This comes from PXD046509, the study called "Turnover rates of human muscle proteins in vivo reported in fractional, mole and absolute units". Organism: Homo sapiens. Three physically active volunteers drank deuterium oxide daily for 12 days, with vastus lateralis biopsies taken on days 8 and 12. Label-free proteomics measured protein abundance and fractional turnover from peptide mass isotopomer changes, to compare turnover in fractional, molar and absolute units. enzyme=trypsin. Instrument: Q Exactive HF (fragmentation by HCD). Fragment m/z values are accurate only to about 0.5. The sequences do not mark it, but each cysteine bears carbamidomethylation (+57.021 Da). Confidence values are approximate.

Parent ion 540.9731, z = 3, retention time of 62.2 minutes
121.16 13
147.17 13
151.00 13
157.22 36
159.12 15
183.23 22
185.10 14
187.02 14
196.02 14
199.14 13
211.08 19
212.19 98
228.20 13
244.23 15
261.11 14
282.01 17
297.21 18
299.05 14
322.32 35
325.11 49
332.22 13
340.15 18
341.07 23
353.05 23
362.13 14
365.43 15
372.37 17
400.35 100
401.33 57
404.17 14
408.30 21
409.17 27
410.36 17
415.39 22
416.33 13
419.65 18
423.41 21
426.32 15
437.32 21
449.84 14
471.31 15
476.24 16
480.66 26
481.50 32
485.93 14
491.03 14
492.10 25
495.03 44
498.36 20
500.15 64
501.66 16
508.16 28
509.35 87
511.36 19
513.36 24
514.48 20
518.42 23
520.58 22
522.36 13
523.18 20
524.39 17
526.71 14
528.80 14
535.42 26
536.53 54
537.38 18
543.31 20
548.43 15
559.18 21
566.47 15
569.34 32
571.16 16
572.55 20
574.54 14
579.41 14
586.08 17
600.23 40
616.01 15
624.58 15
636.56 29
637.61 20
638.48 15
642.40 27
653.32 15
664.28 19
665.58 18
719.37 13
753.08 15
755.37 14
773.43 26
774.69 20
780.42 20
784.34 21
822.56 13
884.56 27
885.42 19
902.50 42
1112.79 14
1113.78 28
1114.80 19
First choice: LAPNIPLEMELPGVK 99%
PTMs: none
Monoisotopic mass: 1619.8957 Da
Cleavages seen: 8 of 14
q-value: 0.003
Protein match: PDZ and LIM domain protein 3 (PDLIM3, Q53GG5)
Taxon: Homo sapiens
Precursor neutral mass: 1619.897 Da
Residues whose order the peaks leave open: L1-A2, P3-I5, P6-L7, P12-V14
Annotation:
mz,ion
147.17,y1+
400.35,y4+
513.36,y5+
642.40,y6+
773.43,y7+
902.50,y8+
185.10,b2+
509.35,b5+
228.20,y2-H2O+
481.50,b9-H2O++
157.22,a2+